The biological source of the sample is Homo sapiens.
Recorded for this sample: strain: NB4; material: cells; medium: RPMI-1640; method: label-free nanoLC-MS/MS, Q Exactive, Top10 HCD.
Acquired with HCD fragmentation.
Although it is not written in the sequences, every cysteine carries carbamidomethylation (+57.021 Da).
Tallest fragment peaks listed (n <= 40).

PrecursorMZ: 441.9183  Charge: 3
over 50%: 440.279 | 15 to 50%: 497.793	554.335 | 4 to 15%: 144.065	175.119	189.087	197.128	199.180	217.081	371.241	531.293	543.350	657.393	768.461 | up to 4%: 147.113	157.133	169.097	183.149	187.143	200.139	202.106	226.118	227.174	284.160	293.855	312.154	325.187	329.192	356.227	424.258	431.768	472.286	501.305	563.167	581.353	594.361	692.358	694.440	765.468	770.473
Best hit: DTLDPALLRPGR (very likely)
Formula: C57H98N18O18
Share of listed intensity explained: 65%
Precursor neutral mass: 1322.733 Da
Peak identities: y8++ = 440.279; y10++ = 554.335; y9++ = 497.793; a2 = 189.087; internal-LL-CO = 199.180; b2 = 217.081; y1 = 175.119; y3 = 329.192; y8-NH3++ = 431.768; b3-H2O = 312.154; y7-NH3 = 765.468; internal-PA = 169.097; internal-LL = 227.174; y6-NH3 = 694.440; y5-NH3 = 581.353